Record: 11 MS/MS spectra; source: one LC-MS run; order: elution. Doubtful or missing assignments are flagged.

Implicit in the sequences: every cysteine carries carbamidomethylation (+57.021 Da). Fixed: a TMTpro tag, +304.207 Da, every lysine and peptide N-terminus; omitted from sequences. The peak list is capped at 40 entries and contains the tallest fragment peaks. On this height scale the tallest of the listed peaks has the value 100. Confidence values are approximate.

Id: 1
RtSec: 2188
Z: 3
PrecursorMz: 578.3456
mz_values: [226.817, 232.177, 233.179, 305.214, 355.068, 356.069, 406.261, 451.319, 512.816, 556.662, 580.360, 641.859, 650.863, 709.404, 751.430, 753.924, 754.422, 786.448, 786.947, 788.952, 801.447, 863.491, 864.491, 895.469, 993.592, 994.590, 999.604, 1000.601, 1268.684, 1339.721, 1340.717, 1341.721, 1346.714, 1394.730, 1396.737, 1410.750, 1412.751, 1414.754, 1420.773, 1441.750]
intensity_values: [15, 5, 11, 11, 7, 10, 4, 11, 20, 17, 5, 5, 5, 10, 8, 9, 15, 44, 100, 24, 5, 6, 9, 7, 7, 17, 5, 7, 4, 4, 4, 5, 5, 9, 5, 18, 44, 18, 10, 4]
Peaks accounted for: [(451.32, "y1"), (580.36, "y2"), (709.40, "y3"), (895.47, "y5"), (406.26, "b1"), (512.82, "b4++"), (641.86, "b6++"), (305.21, "intact tag")]
Rank 1: TKADQ[+0.9840]EK
ID confidence: 80%

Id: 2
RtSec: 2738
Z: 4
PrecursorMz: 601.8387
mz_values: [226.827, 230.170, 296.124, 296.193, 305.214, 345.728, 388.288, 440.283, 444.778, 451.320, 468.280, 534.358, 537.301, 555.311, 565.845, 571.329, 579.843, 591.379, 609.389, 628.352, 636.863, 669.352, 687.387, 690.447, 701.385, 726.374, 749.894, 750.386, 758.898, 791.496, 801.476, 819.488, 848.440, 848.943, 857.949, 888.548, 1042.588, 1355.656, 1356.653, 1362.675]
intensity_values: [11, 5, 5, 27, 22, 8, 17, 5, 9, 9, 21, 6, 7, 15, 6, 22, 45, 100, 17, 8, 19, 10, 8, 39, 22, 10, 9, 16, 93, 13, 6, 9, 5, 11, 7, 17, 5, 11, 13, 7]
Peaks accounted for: [(451.32, "y1"), (534.36, "y2"), (591.38, "y3"), (296.19, "y3++"), (690.45, "y4"), (345.73, "y4++"), (791.50, "y5"), (888.55, "y6"), (444.78, "y6++"), (468.28, "b1"), (555.31, "b2"), (669.35, "b3"), (726.37, "b4"), (579.84, "b5++"), (636.86, "b6++"), (701.39, "b7++"), (758.90, "b8++"), (857.95, "b10++"), (537.30, "b2-H2O"), (571.33, "b5-NH3++"), (628.35, "b6-NH3++"), (749.89, "b8-H2O++"), (750.39, "b8-NH3++"), (848.94, "b10-H2O++"), (440.28, "a1"), (305.21, "intact tag")]
Rank 1: YSNGKNEDPTVGT[-18.0106]K
ID confidence: 90%

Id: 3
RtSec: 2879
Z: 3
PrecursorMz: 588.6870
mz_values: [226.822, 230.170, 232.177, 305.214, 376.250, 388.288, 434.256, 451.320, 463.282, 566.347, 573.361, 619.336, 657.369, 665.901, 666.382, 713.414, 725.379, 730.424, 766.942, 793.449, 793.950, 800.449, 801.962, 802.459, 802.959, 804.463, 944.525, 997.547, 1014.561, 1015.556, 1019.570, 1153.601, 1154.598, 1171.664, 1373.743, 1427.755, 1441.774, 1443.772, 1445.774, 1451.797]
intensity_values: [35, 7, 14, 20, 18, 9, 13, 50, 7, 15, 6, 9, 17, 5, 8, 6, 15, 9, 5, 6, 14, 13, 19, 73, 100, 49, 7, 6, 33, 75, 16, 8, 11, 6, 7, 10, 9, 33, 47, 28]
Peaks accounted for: [(451.32, "y1"), (566.35, "y2"), (573.36, "y4++"), (665.90, "y6++"), (434.26, "b1"), (619.34, "b3"), (657.37, "b6++"), (305.21, "intact tag")]
Rank 1: Q[+0.9840]ANFKDK
ID confidence: 65%

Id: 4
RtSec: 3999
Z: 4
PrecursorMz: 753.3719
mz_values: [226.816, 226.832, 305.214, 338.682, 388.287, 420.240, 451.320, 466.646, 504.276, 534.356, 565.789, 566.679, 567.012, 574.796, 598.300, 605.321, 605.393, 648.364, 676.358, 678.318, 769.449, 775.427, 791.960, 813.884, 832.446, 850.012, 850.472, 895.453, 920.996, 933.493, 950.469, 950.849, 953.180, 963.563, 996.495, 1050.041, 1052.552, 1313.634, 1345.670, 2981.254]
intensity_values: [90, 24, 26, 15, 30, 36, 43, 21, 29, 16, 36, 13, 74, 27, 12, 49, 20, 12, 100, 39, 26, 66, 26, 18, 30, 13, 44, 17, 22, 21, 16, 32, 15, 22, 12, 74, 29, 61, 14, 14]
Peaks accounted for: [(451.32, "y1"), (420.24, "b1"), (605.32, "b3"), (676.36, "b4"), (775.43, "b5"), (832.45, "b6"), (933.49, "b7"), (534.36, "y2-CH4SO"), (605.39, "y3-CH4SO"), (850.47, "y6-CH4SO"), (963.56, "y7-CH4SO"), (648.36, "a4"), (305.21, "intact tag")]
Rank 1: N[+0.9840]GQAVGTNTIGSSEACMLGGMAM[+15.9949]K
ID confidence: 40%
Close rivals: N[+0.9840]GQAVGTNTIGSSEACMLGGM[+15.9949]AMK, 30%; N[+0.9840]GQAVGTNTIGSSEACM[+15.9949]LGGMAMK, 15%

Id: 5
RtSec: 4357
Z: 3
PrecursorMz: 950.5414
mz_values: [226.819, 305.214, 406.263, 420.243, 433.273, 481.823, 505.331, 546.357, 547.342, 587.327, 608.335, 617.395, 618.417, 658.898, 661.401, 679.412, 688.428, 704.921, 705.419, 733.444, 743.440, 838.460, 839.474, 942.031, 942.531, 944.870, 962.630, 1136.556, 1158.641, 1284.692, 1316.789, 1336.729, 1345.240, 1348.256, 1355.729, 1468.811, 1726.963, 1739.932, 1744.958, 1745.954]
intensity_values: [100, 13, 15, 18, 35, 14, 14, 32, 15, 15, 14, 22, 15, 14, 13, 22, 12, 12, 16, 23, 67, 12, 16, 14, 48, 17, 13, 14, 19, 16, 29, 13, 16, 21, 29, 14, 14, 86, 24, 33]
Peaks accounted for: [(962.63, "y5"), (481.82, "y5++"), (1316.79, "y9"), (658.90, "y9++"), (406.26, "b1"), (505.33, "b2"), (618.42, "b3"), (733.44, "b4"), (944.87, "precursor-NH3+++"), (305.21, "intact tag")]
Rank 1: TVLN[+0.9840]GNVGIGTTTPAADLEIKR
ID confidence: 65%

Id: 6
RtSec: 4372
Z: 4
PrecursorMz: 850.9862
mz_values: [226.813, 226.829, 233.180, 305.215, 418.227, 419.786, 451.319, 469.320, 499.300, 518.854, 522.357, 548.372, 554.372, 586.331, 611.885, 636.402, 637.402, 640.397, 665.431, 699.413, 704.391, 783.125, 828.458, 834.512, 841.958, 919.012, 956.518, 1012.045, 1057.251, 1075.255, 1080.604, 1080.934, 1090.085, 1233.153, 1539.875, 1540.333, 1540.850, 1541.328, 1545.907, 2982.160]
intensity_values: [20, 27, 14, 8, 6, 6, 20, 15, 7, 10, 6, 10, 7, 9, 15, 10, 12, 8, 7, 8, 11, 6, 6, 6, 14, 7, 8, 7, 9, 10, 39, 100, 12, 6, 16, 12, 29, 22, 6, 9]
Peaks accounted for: [(499.30, "y4"), (586.33, "y5"), (699.41, "y6"), (828.46, "y7"), (956.52, "y8"), (919.01, "y13++"), (1012.05, "y15++"), (1090.09, "y17++"), (419.79, "b2++"), (469.32, "b3++"), (518.85, "b4++"), (554.37, "b5++"), (611.89, "b6++"), (640.40, "b7++"), (305.22, "intact tag")]
Rank 1: KTVVADGVGQ[+0.9840]GYKEVQEISPNLR
ID confidence: 95%

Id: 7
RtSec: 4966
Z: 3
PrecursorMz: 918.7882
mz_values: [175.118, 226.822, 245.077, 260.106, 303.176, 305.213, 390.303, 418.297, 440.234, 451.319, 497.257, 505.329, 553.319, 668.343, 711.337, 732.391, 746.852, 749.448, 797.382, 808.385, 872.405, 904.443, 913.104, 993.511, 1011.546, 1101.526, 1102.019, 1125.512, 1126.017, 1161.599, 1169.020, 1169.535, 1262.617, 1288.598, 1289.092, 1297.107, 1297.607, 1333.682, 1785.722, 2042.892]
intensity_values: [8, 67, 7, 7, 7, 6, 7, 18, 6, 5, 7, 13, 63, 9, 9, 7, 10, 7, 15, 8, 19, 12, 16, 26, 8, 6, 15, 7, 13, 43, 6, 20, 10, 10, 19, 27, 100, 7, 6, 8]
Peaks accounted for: [(175.12, "y1"), (303.18, "y3"), (440.23, "y4"), (553.32, "y5"), (668.34, "y6"), (797.38, "y7"), (993.51, "y9"), (497.26, "y9++"), (1161.60, "y11"), (1333.68, "y13"), (872.41, "y16++"), (1125.51, "y20++"), (1169.02, "y21++"), (418.30, "b1"), (505.33, "b2"), (749.45, "b4"), (1011.55, "b6"), (390.30, "a1"), (913.10, "precursor-NH3+++"), (245.08, "int(ED)"), (260.11, "int(MQ)"), (305.21, "intact tag"), (1126.02, "y20++ iso1")]
Rank 1: LSPFFDEMQATPAPVEDIHGAR plus a sodium ion in place of a proton (+21.982 Da), site not determined
ID confidence: 90%

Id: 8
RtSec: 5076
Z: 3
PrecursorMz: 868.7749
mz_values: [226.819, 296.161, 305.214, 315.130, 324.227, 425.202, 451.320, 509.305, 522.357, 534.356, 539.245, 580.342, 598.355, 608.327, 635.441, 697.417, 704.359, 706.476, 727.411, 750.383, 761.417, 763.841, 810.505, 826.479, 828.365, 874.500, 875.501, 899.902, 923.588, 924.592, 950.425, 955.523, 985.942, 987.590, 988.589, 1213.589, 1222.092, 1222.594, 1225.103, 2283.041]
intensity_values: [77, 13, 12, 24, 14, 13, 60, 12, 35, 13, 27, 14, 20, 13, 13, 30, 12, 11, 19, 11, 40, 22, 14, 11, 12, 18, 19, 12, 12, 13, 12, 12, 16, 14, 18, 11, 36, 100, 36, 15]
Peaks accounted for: [(451.32, "y1"), (522.36, "y2"), (635.44, "y3"), (706.48, "y4"), (608.33, "y9++"), (509.31, "b2"), (580.34, "b3"), (727.41, "b4"), (826.48, "b5"), (955.52, "b6"), (305.21, "intact tag")]
Rank 1: GFAFVEMSTDDEAATAIAK with a sodium ion in place of a proton (+21.982 Da) (unlocalised)
ID confidence: 90%

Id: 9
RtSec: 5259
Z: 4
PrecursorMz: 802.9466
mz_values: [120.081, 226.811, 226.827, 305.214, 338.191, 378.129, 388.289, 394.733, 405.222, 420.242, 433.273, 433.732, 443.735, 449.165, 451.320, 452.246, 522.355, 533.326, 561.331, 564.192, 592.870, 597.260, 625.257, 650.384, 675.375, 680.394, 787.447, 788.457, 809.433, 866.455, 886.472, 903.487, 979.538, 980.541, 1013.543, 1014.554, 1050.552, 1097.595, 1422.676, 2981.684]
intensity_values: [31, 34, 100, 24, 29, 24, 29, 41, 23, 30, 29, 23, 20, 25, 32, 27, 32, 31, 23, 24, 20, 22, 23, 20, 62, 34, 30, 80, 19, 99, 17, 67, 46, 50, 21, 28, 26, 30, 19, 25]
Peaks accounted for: [(451.32, "y1"), (433.27, "b1"), (561.33, "b2"), (675.38, "b3"), (788.46, "b4"), (903.49, "b5"), (1050.55, "b6"), (1422.68, "b10"), (378.13, "int(DFD)"), (449.17, "int(DFDA)"), (120.08, "F immonium"), (305.21, "intact tag")]
Rank 1: QQNIDFDADALAM[+15.9949]ALKDAAAGK as its M+3 isotope
ID confidence: 90%

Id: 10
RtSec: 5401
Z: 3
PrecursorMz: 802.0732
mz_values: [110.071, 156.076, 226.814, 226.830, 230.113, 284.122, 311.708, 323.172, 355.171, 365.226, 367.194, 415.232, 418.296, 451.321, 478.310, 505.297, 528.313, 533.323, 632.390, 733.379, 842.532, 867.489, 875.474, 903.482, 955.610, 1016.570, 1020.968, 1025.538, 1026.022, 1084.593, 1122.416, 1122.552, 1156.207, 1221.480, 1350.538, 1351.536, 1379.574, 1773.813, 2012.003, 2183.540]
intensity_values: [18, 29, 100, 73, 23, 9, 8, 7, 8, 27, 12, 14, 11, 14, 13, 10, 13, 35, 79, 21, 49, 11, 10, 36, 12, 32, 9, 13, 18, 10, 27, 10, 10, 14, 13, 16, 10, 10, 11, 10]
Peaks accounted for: [(156.08, "y1"), (355.17, "y3"), (1122.42, "y10"), (1221.48, "y11"), (1350.54, "y12"), (418.30, "b1"), (533.32, "b2"), (632.39, "b3"), (842.53, "b5"), (955.61, "b6"), (110.07, "H immonium"), (1351.54, "y12 iso1")]
Rank 1: LDVPLLVEVGSGENWDQAH with a sodium ion in place of a proton (+21.982 Da); the site is not settled
ID confidence: 60%
Close rivals: IDVPLLVEVGSGENWDQAH + a sodium ion in place of a proton (+21.982 Da) (site open), 30%

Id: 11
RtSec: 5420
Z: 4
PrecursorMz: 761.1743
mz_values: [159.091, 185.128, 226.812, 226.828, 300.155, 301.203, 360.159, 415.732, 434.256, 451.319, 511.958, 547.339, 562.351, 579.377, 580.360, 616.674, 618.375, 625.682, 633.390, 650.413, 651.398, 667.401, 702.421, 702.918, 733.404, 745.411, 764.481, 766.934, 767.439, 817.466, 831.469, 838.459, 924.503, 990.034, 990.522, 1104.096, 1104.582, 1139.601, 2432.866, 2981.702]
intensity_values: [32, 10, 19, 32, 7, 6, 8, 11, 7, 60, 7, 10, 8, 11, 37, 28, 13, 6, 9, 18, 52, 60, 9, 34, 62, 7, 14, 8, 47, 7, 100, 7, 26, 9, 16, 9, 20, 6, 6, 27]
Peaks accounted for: [(451.32, "y1"), (580.36, "y2"), (651.40, "y3"), (764.48, "y4"), (434.26, "b1"), (547.34, "b2"), (618.38, "b3"), (733.40, "b4"), (667.40, "b7++"), (702.92, "b8++"), (767.44, "b9++"), (831.47, "b10++"), (924.50, "b11++"), (990.03, "b12++"), (1139.60, "b15++"), (562.35, "y2-H2O"), (633.39, "y3-H2O"), (185.13, "int(IA)"), (300.16, "int(IAD)"), (360.16, "int(MLD)"), (159.09, "W immonium")]
Rank 1: EIADPAKAEQWMLDALAQ[+0.9840]K
ID confidence: 70%
Close rivals: EIADPAKAEQWMIDALAQ[+0.9840]K, 25%

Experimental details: The protease used was trypsin. The experiment used Orbitrap Fusion Lumos as its mass spectrometer.